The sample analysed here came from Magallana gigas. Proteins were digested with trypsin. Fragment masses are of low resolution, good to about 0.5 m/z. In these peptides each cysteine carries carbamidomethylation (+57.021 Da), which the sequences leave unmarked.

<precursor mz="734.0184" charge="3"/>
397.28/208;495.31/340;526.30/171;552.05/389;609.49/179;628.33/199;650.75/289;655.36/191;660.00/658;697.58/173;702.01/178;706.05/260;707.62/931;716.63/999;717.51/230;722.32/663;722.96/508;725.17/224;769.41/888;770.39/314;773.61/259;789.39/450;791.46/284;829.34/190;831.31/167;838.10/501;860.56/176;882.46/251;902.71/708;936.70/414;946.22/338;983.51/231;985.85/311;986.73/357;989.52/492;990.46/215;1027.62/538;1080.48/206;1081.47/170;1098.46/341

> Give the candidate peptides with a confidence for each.
RAFDDAIAELDTLNEESYK
Confidence: confident, 99%

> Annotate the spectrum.
397.28: y3+, 495.31: b9++, 526.30: y4+, 552.05: b10++, 609.49: b11++, 650.75: b12-H2O++, 655.36: y5+, 660.00: b12++, 697.58: y12-H2O++, 716.63: b13++, 769.41: y6+, 770.39: y6+ isotope, 773.61: b14++, 789.39: b7+, 838.10: b15++, 860.56: b8+, 882.46: y7+, 902.71: b16++, 946.22: b17++, 983.51: y8+, 989.52: b9+, 990.46: b9+ isotope, 1027.62: b18++, 1080.48: y9-H2O+, 1081.47: y9-H2O+ isotope, 1098.46: y9+

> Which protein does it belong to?
14-3-3 protein zeta (CGI_10014966, K1P9N7), residues 253 to 271; the same sequence is also encoded elsewhere (other genes: 1).